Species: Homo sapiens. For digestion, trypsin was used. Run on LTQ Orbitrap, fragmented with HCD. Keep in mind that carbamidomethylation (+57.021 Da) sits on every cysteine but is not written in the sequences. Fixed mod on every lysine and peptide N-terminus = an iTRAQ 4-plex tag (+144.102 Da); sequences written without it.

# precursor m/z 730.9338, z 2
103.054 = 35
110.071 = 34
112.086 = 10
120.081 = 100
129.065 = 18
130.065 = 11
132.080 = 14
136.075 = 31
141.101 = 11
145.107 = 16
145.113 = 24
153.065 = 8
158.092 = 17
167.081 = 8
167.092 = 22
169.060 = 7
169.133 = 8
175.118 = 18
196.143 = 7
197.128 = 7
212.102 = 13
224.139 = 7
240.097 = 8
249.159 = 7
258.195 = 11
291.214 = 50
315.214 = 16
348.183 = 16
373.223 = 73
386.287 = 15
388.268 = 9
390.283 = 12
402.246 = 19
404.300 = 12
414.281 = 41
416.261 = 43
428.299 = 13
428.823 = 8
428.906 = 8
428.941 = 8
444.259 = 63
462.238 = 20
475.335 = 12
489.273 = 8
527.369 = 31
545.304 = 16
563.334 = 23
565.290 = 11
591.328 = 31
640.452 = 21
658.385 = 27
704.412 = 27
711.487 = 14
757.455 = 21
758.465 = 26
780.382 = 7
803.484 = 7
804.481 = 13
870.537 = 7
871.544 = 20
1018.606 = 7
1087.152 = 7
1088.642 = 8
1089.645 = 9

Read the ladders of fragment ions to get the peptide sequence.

For precursor m/z 730.9338 and charge 2+: neutral mass 1459.853 Da.

y series (read from the C-terminus; start 19.018, water plus a proton):
y1 175.118: +156.100 = R
y3 416.261: +241.143 = possibly L/I + Q
y4 545.304: +129.043 = E
y5 658.385: +113.081 = L/I
y6 757.455: +99.070 = V
y7 870.537: +113.082 = L/I
y9 1088.642: +218.105 = possibly A + F
MH+ exceeds the last y ion by 372.22, corresponding to possibly D + L/I, or E + V, after taking off the terminal +144.10

Stepping through the b ions from the N-terminus, beginning from a proton (1.007):
b1 258.195: +257.188 = L/I with the terminal +144.10
b2 373.223: +115.028 = D
b3 444.259: +71.036 = A
b4 591.328: +147.069 = F
b5 704.412: +113.084 = L/I
b6 803.484: +99.072 = V

Combined: LDAFLVLE[241.143 Da]R. These steps give only the mass of each gap. Any L could be I.

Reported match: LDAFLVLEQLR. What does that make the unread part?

Gap 241.143 -> QL (241.143)
Peptide mass: 1459.852 Da (calculated).

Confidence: high
Assigned peaks:
| m/z | ion |
|---|---|
| 175.118 | y1 |
| 416.261 | y3 |
| 545.304 | y4 |
| 658.385 | y5 |
| 757.455 | y6 |
| 870.537 | y7 |
| 1088.642 | y9 |
| 258.195 | b1 |
| 373.223 | b2 |
| 444.259 | b3 |
| 591.328 | b4 |
| 704.412 | b5 |
| 803.484 | b6 |
| 158.092 | y1-NH3 |
| 563.334 | a4 |
| 112.086 | immonium R-NH3 |
| 120.081 | immonium F |
| 145.107 | whole tag |
| 1089.645 | y9 M+1 |